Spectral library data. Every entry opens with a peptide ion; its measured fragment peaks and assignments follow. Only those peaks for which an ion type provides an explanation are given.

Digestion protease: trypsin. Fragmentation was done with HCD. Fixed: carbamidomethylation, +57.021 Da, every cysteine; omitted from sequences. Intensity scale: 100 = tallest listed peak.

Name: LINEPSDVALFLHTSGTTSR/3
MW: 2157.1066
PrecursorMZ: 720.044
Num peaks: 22
158.092 7 y1-NH3
175.119 33 y1
199.180 100 a2
227.175 38 b2
282.109 20 internal-PSD-H2O
284.197 8 internal-VAL
286.140 10 internal-DVA
300.119 59 internal-PSD
341.219 12 b3
357.177 8 internal-INE
399.184 19 internal-PSDV
414.702 15 y8-H2O 2+
423.707 9 y8 2+
521.270 10 y5
608.299 21 y6
709.346 30 y7
844.925 8 y16 2+
846.406 47 y8
959.486 32 y9
1106.558 35 y10
1219.634 27 y11
1290.669 21 y12
Posterior probability: 0.99